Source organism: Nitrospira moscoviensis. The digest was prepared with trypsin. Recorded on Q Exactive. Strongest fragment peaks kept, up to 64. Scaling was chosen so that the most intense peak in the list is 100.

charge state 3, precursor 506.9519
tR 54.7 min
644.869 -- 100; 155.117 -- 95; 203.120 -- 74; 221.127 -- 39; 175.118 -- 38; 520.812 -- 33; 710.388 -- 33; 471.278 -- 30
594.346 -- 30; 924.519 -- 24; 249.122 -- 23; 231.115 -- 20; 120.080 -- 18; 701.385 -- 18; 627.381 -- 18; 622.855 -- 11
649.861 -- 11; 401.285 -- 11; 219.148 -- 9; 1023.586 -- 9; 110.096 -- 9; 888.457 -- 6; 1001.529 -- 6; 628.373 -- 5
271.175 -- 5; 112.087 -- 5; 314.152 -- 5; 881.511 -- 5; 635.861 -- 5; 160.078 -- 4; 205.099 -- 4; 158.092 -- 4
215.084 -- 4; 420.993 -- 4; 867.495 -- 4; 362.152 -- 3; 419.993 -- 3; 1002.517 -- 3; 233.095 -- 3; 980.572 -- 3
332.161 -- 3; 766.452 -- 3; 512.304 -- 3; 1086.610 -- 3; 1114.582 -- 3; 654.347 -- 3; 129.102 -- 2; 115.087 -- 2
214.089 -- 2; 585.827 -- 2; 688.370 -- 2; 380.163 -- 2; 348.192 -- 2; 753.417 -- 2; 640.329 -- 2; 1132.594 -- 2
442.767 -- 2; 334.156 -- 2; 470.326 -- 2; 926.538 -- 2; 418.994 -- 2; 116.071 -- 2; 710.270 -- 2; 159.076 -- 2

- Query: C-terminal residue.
  Residue: arginine (R).

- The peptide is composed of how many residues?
  Number of residues: 13.

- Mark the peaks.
  y1+ +R	175.12
y3+ +II	401.29
y5+ +PE	627.38
y7++ +TR	442.77
y8++ +G	471.28
y9++ +V	520.81
y10++ +F	594.35
y11++ +T	644.87
y12++ +M	710.39
b2+ +VM	231.12
b3+ +T	332.16
y1-NH3+	158.09
y2-NH3+	271.18
y6-NH3+	766.45
y7-NH3+	867.50
y8-NH3+	924.52
y9-NH3+	1023.59
y10-NH3++	585.83
y11-H2O++	635.86
y12-H2O++	701.39
b3-H2O+	314.15
a2+	203.12
GT internal	159.08
MT-CO internal	205.10
MT-H2O internal	215.08
TF-CO internal	221.13
MT internal	233.10
TF internal	249.12
TFV internal	348.19
MTF-H2O internal	362.15
MTF internal	380.16
R-NH3 immonium	112.09
F immonium	120.08

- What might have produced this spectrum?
  VMTFVGTRPEIIR, probability 99%

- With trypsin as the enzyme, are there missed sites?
  There are none.

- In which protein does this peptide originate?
  UDP-N-acetylglucosamine 2-epimerase (NITMOv2_3487, A0A0K2GG94), residues 7 to 19.